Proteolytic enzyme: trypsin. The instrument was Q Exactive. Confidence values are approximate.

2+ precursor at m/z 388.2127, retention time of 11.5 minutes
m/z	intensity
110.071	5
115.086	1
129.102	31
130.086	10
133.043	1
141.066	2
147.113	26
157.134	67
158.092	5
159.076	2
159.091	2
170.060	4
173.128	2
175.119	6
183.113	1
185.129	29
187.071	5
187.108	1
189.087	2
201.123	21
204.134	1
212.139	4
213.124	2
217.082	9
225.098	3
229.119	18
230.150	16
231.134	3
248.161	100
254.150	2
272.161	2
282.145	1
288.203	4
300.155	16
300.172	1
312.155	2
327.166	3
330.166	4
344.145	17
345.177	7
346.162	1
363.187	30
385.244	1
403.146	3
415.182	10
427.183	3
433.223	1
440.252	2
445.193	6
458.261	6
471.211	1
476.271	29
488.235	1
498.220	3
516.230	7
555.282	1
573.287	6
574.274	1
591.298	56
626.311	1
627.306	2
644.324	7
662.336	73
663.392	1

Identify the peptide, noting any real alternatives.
{"LADLDTK": "confident, 99%"}

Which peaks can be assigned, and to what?
248.161  y2
662.336  y6
157.134  a2
591.298  y5
129.102  y1-H2O
363.187  y3
476.271  y4
185.129  b2
147.113  y1
201.123  internal-DL-CO
229.119  internal-DL
344.145  internal-DLD
300.155  b3
230.150  y2-H2O
130.086  y1-NH3
415.182  internal-ADLD
217.082  internal-DT
345.177  y3-H2O
644.324  y6-H2O
445.193  internal-DLDT
573.287  y5-H2O
458.261  y4-H2O
187.071  internal-AD
330.166  internal-LDT
231.134  y2-NH3
272.161  a3
189.087  internal-DT-CO
159.076  internal-AD-CO
312.155  internal-LDT-H2O
574.274  y5-NH3
282.145  b3-H2O
346.162  y3-NH3

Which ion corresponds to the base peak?
The ion at m/z 248.161 is y2, corresponding to the last 2 residues (TK), charge 1+.